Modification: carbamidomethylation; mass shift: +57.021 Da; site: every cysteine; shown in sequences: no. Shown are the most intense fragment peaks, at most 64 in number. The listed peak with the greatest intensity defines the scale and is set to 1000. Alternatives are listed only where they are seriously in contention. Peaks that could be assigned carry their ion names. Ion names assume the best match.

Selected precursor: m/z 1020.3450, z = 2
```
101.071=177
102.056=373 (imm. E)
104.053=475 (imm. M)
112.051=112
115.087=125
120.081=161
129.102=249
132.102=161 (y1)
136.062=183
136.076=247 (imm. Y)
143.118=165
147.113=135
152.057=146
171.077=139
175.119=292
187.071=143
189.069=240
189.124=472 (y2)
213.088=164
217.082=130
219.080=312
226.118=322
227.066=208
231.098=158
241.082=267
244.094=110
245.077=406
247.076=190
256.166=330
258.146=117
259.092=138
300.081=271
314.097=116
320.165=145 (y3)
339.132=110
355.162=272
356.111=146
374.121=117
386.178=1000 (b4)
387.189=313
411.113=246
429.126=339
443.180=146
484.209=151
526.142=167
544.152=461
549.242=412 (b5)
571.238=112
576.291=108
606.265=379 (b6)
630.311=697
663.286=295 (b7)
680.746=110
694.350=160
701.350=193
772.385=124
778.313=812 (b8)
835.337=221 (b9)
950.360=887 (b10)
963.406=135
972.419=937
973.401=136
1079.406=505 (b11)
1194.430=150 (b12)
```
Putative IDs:
1) RGGDYGGDGDEDS[+79.9663]DEDMGL - 0.99
Molecular formula: C75H111N22O41PS
Calculated monoisotopic mass: 2038.6735 Da
Explained intensity: 38%
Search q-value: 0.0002
Organism: Neurospora crassa

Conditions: The sample was taken from Neurospora crassa. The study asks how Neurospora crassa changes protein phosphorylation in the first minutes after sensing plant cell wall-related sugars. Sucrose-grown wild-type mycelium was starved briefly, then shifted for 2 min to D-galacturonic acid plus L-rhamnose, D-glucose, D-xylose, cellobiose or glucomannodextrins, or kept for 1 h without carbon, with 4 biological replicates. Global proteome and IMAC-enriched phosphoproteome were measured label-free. The peptides result from digestion with trypsin. Data were collected on Q Exactive.